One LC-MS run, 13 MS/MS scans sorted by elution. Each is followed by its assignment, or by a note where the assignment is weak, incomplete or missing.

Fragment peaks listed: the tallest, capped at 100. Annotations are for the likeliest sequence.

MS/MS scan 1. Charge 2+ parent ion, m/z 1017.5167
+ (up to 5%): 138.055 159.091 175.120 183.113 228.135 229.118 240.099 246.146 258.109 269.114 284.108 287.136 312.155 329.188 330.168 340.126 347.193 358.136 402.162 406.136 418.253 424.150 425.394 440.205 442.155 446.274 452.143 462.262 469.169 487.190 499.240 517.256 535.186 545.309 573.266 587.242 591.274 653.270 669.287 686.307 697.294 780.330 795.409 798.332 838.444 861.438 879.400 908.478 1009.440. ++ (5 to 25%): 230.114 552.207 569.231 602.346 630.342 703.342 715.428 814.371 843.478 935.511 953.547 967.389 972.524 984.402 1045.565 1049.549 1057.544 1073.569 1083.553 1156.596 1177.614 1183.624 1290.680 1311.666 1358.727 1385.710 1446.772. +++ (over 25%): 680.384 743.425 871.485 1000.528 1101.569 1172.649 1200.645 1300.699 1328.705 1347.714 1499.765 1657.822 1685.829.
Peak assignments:
246.15: y2
347.19: y3
517.26: b4
630.34: b5
743.43: b6
871.49: b7
1000.53: b8
1101.57: b9
1200.65: b10
1328.71: b11
1499.77: b13
1685.83: b15
228.14: y2-18
229.12: y2-17
330.17: y3-17
686.31: y7-18
814.37: y8-18
499.24: b4-18
1183.62: b10-17
1311.67: b11-17
602.35: a5
715.43: a6
1172.65: a10
1300.70: a11
230.11: internal TQ
240.10: internal QE-18
258.11: internal QE
358.14: internal GNGE
402.16: internal NGET
First choice: RTMQLLQETVQGNGETQV isolated at M+2 (secure, 99%)
Chemical formula: C83H142N26O31S
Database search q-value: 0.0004

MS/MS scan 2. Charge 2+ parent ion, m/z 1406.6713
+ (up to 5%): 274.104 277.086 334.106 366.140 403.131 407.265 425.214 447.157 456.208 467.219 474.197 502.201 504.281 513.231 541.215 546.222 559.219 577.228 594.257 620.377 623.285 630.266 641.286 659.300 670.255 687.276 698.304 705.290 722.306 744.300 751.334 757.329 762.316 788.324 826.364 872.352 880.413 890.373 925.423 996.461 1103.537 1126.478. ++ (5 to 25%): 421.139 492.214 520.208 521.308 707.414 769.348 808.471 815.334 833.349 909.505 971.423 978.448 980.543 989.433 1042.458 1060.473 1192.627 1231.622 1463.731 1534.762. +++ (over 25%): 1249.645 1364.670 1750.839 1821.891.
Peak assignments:
407.27: y3
521.31: y4
620.38: y5
707.41: y6
909.51: y8
980.54: y9
1192.63: y11
1249.65: y12
1364.67: y13
1463.73: y14
1534.76: y15
1750.84: y17
1821.89: y18
274.10: b3
421.14: b4
520.21: b5
577.23: b6
705.29: b7
762.32: b8
833.35: b9
890.37: b10
989.43: b11
1060.47: b12
504.28: y4-17
1231.62: y12-18
403.13: b4-18
456.21: b5-64
502.20: b5-18
513.23: b6-64
559.22: b6-18
641.29: b7-64
687.28: b7-18
744.30: b8-18
769.35: b9-64
815.33: b9-18
826.36: b10-64
872.35: b10-18
971.42: b11-18
1042.46: b12-18
492.21: a5
277.09: internal EM[+15.9949]
334.11: internal GEM[+15.9949]
First choice: SGEM[+15.9949]VGQGAGVASEAVDGPDATTSVNFLK isolated at M+2 (secure, 99%)
Chemical formula: C117H188N32O46S
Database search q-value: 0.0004
From protein: glutamine--tRNA ligase (BN1205_007070, B6KTZ0)
Location: 231-259
Taxon: Toxoplasma gondii

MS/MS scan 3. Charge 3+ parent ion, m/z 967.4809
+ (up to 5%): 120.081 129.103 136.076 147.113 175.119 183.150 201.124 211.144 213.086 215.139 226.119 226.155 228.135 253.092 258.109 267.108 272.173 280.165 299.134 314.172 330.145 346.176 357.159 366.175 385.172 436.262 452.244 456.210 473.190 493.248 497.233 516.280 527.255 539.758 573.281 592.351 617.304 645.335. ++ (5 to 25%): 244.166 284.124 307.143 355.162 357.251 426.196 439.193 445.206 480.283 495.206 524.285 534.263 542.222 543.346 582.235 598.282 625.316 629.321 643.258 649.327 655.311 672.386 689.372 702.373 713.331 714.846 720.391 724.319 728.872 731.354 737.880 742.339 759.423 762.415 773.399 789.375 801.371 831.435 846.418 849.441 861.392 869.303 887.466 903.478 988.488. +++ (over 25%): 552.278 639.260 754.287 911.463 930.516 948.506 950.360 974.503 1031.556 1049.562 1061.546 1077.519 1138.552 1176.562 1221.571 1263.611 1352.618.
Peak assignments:
147.11: y1
244.17: y2
357.25: y3
543.35: y5
672.39: y6
759.42: y7
887.47: y9
974.50: y10
1061.55: y11
1221.57: y12
1352.62: y13
439.19: b4
552.28: b5
649.33: b6
762.42: b7
849.44: b8
948.51: b9
1049.56: b10
702.37: b14(2+)
737.88: b15(2+)
773.40: b16(2+)
129.10: y1-18
226.16: y2-18
534.26: b5-18
831.44: b8-18
930.52: b9-18
1031.56: b10-18
516.28: b10-18(2+)
728.87: b15-18(2+)
524.29: a5
183.15: internal LP-28
201.12: internal LS
211.14: internal LP
253.09: internal HD
258.11: internal ADA
284.12: internal PAD
355.16: internal PADA
366.18: internal HDL
385.17: internal TPAD
426.20: internal PADAA
497.23: internal PADAAA
First choice: SVHDLPLSVTPADAAAMC[+57.0215]SSGASESVLPK isolated at M+3 (secure, 99%)
Chemical formula: C122H201N33O44S2
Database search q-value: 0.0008
From protein: Phospholipase/carboxylesterase (BN1205_058030, B9PX11)
Location: 371-399
Taxon: Toxoplasma gondii

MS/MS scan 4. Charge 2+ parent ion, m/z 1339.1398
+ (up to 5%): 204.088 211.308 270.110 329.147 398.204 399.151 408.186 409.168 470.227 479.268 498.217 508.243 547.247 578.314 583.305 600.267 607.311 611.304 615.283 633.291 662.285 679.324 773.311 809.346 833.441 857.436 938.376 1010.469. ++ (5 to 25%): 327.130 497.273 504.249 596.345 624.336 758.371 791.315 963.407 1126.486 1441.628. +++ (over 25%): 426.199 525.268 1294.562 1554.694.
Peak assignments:
504.25: y4
633.29: y5
963.41: y8
1126.49: y9
1294.56: y11
1441.63: y12
1554.69: y13
426.20: b4
525.27: b5
624.34: b6
615.28: y5-18
408.19: b4-18
409.17: b4-17
508.24: b5-17
607.31: b6-17
398.20: a4
497.27: a5
596.35: a6
270.11: internal PGD
327.13: internal PND
329.15: internal NDV
399.15: internal PGDE
498.22: internal PGDEV
547.25: internal PAYSQ
611.30: internal PGDEVL
First choice: VPNDVVPGDEVLFPAYSQDEPEMK isolated at M+2 (probable, 90%)
Chemical formula: C119H179N27O41S
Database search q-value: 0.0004
From protein: 10 kDa chaperonin, putative (BN1205_021320, A0A0F7V4K0)
Location: 333-356
Taxon: Toxoplasma gondii

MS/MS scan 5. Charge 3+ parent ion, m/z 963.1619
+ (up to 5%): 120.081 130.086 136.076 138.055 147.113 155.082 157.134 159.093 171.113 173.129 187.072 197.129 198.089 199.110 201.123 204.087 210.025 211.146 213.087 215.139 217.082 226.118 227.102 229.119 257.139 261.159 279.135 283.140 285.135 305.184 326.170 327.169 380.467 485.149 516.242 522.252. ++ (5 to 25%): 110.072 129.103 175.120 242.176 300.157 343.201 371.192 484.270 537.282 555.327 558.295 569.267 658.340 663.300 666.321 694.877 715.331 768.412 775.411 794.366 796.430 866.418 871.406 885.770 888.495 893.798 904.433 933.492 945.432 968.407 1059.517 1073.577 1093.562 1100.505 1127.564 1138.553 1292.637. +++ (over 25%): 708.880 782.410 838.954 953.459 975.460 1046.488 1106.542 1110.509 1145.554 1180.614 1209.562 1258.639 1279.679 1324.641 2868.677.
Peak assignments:
147.11: y1
305.18: y3
968.41: y8
1110.51: y10
1209.56: y11
371.19: b4
484.27: b5
1180.61: b11
1279.68: b12
708.88: b13(2+)
782.41: b14(2+)
838.95: b15(2+)
888.50: b16(2+)
129.10: y1-18
130.09: y1-17
201.12: y2-17
975.46: y9-64
1046.49: y10-64
1145.55: y11-64
1258.64: y12-64
157.13: a2
300.16: internal LGE
110.07: imm. H
120.08: imm. F
First choice: ALGELKPENVEVHFLVAAC[+57.0215]ENM[+15.9949]ISAK isolated at M+2 (probable, 90%)
Chemical formula: C126H205N33O40S2
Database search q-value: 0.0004

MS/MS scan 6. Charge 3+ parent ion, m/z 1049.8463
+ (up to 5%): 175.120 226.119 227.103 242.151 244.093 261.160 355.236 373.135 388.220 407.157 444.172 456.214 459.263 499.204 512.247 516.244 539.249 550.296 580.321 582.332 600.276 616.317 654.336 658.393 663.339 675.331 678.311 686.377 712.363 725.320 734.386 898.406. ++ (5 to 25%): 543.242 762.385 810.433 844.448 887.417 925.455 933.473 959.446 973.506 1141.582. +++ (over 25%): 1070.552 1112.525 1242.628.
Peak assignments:
175.12: y1
658.39: y6
844.45: y8
973.51: y9
1070.55: y10
1141.58: y11
1242.63: y12
244.09: b2
373.14: b3
444.17: b4
543.24: b5
227.10: internal PE
407.16: internal SSMT
First choice: NEEAVGQSELASLASSMTVTAPEGEALEVAR isolated at M+1 (probable, 85%)
Chemical formula: C130H216N36O52S
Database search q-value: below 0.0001

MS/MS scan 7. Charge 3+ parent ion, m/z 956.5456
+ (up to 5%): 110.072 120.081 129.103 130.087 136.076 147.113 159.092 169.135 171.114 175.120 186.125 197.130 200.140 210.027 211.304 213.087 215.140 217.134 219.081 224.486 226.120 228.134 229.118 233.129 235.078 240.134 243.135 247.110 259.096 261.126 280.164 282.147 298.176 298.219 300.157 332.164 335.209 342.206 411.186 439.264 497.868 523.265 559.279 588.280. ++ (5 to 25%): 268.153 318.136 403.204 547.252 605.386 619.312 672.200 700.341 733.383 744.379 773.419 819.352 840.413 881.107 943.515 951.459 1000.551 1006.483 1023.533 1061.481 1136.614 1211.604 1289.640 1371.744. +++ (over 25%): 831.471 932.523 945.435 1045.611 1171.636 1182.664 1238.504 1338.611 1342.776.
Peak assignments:
175.12: y1
605.39: y5
831.47: y7
932.52: y8
1045.61: y9
1342.78: y12
1182.66: y22(2+)
332.16: b3
403.20: b4
171.11: internal AV
197.13: internal IT-18
215.14: internal IT
219.08: internal AM[+15.9949]
228.13: internal GAV
243.14: internal EL
280.16: internal VTP-18
298.18: internal VTP
120.08: imm. F
First choice: LAM[+15.9949]AVAQQRPLGAVTPSLITPELIFGR isolated at M+2 (probable, 90%)
Chemical formula: C129H217N35O36S
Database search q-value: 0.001
From protein: ER membrane protein complex subunit 1 (BN1205_043540, B9QF45)
Location: 475-501
Taxon: Toxoplasma gondii

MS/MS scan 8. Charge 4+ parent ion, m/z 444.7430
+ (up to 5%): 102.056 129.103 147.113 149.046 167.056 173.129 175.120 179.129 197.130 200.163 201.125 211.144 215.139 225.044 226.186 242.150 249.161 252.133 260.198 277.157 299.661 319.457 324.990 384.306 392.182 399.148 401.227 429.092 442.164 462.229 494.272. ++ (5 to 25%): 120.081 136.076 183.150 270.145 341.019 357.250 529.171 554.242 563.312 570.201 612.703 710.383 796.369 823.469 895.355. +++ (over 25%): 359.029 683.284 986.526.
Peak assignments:
147.11: y1
260.20: y2
357.25: y3
179.13: y3(2+)
201.13: b2
554.24: b5
683.28: b6
796.37: b7
129.10: y1-18
270.15: b3-18
173.13: a2
102.06: imm. E
120.08: imm. F
136.08: imm. Y
First choice: ISSIEEIYLFSLPIK and an aluminium ion in place of three protons (+23.958 Da), position not fixed by the fragments (probable, 90%)
From protein: Small ribosomal subunit protein uS5 (BN1205_106930, B9PZF2)
Location: 52-66
Taxon: Toxoplasma gondii

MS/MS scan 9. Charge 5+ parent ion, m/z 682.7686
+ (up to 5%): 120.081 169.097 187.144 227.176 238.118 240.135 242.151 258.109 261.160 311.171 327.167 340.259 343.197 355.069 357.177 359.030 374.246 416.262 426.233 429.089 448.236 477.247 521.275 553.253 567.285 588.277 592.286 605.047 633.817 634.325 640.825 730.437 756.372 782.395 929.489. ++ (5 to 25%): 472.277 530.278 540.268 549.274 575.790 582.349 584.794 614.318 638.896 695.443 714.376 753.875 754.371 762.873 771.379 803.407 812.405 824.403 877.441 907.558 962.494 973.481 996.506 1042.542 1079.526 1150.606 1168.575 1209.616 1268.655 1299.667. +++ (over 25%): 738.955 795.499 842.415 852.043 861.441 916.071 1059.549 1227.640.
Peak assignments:
472.28: y4
714.38: y6
861.44: y7
962.49: y8
1059.55: y9
530.28: y9(2+)
1227.64: y11
614.32: y11(2+)
242.15: b2
771.38: b7
842.42: b8
549.27: b11(2+)
1168.58: b12
584.79: b12(2+)
634.33: b13(2+)
762.87: b15(2+)
812.41: b16(2+)
521.28: y9-18(2+)
1209.62: y11-18
311.17: b3-18
448.24: b4-18
824.40: b8-18
1079.53: b11-18
540.27: b11-18(2+)
575.79: b12-18(2+)
753.88: b15-18(2+)
754.37: b15-17(2+)
803.41: b16-18(2+)
877.44: b17-17(2+)
169.10: internal AP
227.18: internal LL
240.14: internal APA
258.11: internal QE
261.16: internal FL
327.17: internal ASAP
340.26: internal LLL
357.18: internal VQE
374.25: internal FLL
426.23: internal PGTAV
588.28: internal PTFNQ
120.08: imm. F
First choice: LQSHFASAPGTAVQEVFLLLAPAPTFNQPVEK isolated at M+2 (probable, 90%)
Chemical formula: C158H243N39O45
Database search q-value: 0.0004
From protein: Dense granule protein GRA12 (BN1205_082410, B9QDT9)
Location: 194-225
Taxon: Toxoplasma gondii

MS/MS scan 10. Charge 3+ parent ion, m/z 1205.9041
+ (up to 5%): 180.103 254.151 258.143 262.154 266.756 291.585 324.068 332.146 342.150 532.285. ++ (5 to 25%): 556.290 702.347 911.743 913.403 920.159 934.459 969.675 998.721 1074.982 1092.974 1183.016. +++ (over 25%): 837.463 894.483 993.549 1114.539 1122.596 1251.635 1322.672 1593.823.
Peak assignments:
262.15: y2
556.29: y4
837.46: y7
894.48: y8
993.55: y9
1122.60: y10
1251.64: y11
1322.67: y12
1593.82: y15
254.15: internal VGP
258.14: internal KE
First choice: LM[+15.9949]EEDEDKETVGDAC[+57.0215]VALGTLAEEVGPAIFFSR isolated at M+1 (probable, 90%)
Chemical formula: C155H244N38O57S2
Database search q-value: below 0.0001
From protein: HEAT repeat-containing protein (BN1205_024070, B9PGR6)
Location: 808-840
Taxon: Toxoplasma gondii

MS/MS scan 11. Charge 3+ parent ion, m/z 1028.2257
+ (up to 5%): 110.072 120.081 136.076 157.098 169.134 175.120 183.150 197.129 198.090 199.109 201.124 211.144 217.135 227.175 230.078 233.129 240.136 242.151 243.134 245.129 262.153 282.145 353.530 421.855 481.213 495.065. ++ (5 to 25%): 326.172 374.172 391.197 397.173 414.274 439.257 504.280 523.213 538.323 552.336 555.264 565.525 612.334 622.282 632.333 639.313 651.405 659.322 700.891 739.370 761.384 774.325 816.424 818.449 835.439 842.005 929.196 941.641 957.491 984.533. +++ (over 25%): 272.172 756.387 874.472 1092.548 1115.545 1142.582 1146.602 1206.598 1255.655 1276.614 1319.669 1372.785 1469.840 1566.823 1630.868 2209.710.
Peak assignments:
175.12: y1
262.15: y2
391.20: y3
504.28: y4
632.33: y5
761.38: y6
874.47: y7
1092.55: y9
1206.60: y10
1319.67: y11
1630.87: y14
538.32: b5
651.41: b6
245.13: y2-17
374.17: y3-17
1142.58: y10-64
326.17: internal PVE
439.26: internal LPVE
First choice: VLPVELIGTEALQSPTLLNAM[+15.9949]LEQIESR isolated at M+2 (probable, 85%); else VLPVELIGTEALQ[+0.9840]SPTLLNAM[+15.9949]LEQIESR isolated at M+1 (outside chance, 5%)
Either deamidation, or the instrument picked a heavier isotope.
Chemical formula: C135H230N34O45S
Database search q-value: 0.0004
From protein: Putative transmembrane protein (BN1205_044900, B9PU35)
Location: 625-652
Taxon: Toxoplasma gondii

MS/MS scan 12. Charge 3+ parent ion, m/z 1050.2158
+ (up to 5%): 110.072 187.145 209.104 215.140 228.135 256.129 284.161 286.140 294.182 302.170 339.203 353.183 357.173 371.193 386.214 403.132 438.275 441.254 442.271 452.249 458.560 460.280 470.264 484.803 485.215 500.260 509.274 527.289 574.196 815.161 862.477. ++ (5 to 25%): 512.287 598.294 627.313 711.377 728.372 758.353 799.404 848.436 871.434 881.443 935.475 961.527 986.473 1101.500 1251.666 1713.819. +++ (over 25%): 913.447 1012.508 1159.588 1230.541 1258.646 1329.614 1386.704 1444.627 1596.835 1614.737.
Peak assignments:
386.21: y4
500.26: y5
728.37: y7
799.40: y8
913.45: y9
1012.51: y10
1159.59: y11
1258.65: y12
1386.70: y13
1596.84: y15
209.10: b2
485.22: b4
598.29: b5
711.38: b6
848.44: b7
961.53: b8
228.14: internal QV
339.20: internal PIQ
110.07: imm. H
First choice: HAFEIIHLMTDKNPIQVFVNAVENGGPR isolated at M+2 (favoured, 65%); else HAFEIIHLMTDKN[+0.9840]PIQVFVNAVENGGPR isolated at M+1 (outside chance, 35%)
Either deamidation, or the instrument picked a heavier isotope.
From protein: 40S ribosomal protein S5, putative (BN1205_102420, B9PPE8)
Location: 83-110
Taxon: Toxoplasma gondii

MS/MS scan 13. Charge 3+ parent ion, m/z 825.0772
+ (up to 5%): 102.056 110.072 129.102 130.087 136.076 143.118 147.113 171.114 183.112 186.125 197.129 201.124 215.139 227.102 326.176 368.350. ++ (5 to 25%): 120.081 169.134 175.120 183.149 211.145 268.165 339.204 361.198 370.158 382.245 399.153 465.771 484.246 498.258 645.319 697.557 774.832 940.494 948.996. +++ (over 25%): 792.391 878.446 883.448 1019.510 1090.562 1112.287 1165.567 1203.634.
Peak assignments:
175.12: y1
361.20: y2
498.26: y3
645.32: y4
792.39: y5
1019.51: y7
1090.56: y8
1203.63: y9
399.15: b4
143.12: internal VA-28
169.13: internal PV-28
171.11: internal VA
183.15: internal PI-28
197.13: internal PV
211.15: internal PI
227.10: internal EP
268.17: internal PVA
339.20: internal PVAA
102.06: imm. E
110.07: imm. H
120.08: imm. F
First choice: N[+0.9840]GEPIPVAAASNM[+15.9949]LANIFFHWR isolated at M+1 (probable, 90%)
Chemical formula: C113H166N30O31S
From protein: Proteasome subunit beta (BN1205_070920, B9PQJ5)
Location: 166-187
Taxon: Toxoplasma gondii

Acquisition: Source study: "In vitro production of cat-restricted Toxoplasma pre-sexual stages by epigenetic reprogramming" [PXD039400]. The study covers Homo sapiens and Toxoplasma gondii RH. Conditions of this sample: strain: RH AP2XII-1 mAID / AP2XI-2 mAID; material: infected human foreskin fibroblast cells; genotype: AP2XII-1 and AP2XI-2 conditional double knockdown (auxin-inducible degron); treatment: indole-3-acetic acid (AP2 depletion); time: 48 h; medium: DMEM with 10% fetal bovine serum. Enzyme: trypsin. The peptides were measured on Q Exactive HF.